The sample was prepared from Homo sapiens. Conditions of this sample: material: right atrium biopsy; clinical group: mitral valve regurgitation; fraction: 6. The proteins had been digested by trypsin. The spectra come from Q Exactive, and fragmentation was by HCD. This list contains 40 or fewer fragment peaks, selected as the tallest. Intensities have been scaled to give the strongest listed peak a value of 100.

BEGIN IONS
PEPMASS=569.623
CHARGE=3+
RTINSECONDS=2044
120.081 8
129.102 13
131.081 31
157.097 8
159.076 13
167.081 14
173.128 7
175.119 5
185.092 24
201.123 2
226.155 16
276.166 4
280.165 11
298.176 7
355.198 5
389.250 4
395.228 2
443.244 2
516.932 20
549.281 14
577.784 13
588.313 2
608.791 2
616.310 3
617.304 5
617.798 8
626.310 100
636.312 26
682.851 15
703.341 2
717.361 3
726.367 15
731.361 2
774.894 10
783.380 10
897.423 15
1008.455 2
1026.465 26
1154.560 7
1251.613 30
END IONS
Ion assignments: 175.119 [y(1) +R], 276.166 [y(2) +T], 389.250 [y(3) +L], 549.281 [y(4) +C[+57.0215]], 636.312 [y(5) +S], 783.380 [y(6) +F], 897.423 [y(7) +N], 1026.465 [y(8) +E], 1154.560 [y(9) +K], 577.784 [y(9)²⁺], 1251.613 [y(10) +P], 626.310 [y(10)²⁺], 682.851 [y(11)²⁺ +I], 726.367 [y(12)²⁺ +S], 774.894 [y(13)²⁺ +P], 516.932 [y(13)³⁺], 159.076 [b(2) +SA], 1008.455 [y(8)-H2O], 617.304 [y(10)-H2O²⁺], 617.798 [y(10)-NH3²⁺], 717.361 [y(12)-H2O²⁺], 131.081 [a(2)], 157.097 [internal PS-CO], 167.081 [internal PS-H2O], 173.128 [internal SI-CO], 185.092 [internal PS], 201.123 [internal SI], 226.155 [internal PK], 280.165 [internal PSI-H2O], 298.176 [internal PSI], 355.198 [internal PKE], 395.228 [internal PSIP], 616.310 [internal PKENF], 703.341 [internal PKENFS], 120.081 [imm. F]
Match: SAPSIPKENFSC[+57.0215]LTR [0.99]
Modifications: carbamidomethylation on C12; Monoisotopic mass: 1705.8458 Da; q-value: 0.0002; Taxon: Homo sapiens; Residues whose order the peaks leave open: S1-A2